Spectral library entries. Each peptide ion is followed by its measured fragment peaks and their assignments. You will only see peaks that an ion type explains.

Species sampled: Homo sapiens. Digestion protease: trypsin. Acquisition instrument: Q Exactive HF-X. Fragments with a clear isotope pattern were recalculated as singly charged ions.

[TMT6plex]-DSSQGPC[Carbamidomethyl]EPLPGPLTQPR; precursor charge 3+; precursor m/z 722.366
102.055	7	imm(E)
155.082	11	int. GP
175.119	7	y_1
230.170	38	tag ion
272.172	9	y_2
387.133	9	int. PC[Carbamidomethyl]E
501.278	11	y_4
519.261	11	b_3
619.325	7	a_4
629.310	7	b_4-H2O
647.320	32	b_4
704.342	50	b_5
711.415	25	y_6
768.436	19	y_7
865.489	100	y_8
961.427	9	b_7
1062.474	8	a_8
1075.626	30	y_10
1090.468	20	b_8
Confidence in the match: secure, 99%